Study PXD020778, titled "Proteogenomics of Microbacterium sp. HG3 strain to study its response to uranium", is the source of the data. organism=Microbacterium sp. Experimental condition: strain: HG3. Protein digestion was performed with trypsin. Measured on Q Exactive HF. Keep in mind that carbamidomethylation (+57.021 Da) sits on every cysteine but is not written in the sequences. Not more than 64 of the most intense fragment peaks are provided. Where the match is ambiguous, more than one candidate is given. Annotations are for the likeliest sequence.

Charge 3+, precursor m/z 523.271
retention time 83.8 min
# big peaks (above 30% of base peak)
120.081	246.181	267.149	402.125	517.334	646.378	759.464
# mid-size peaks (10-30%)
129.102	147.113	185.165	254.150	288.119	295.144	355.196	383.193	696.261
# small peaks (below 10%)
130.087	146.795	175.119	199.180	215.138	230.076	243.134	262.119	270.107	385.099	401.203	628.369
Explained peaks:
y1 +K: 147.113
y2 +V: 246.181
y5 +GTI: 517.334
y6 +E: 646.378
y7 +I: 759.464
b2 +FF: 295.144
b6: 696.261
y1-H2O: 129.102
y1-NH3: 130.087
y6-H2O: 628.369
a2: 267.149
int(TI): 215.138
int(ND): 230.076
int(IE): 243.134
int(FN): 262.119
int(EGT-H2O): 270.107
int(EGT): 288.119
int(IEGT): 401.203
int(NDGD): 402.125
immonium F: 120.081
Possible identities:
* FFNDGDIIEGTIVK: 99%
PTMs: none
Elemental formula: C72H110N16O23
Explained intensity: 87%
Backbone bonds with an ion: 7 of 13
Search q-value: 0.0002
Precursor neutral mass: 1566.791 Da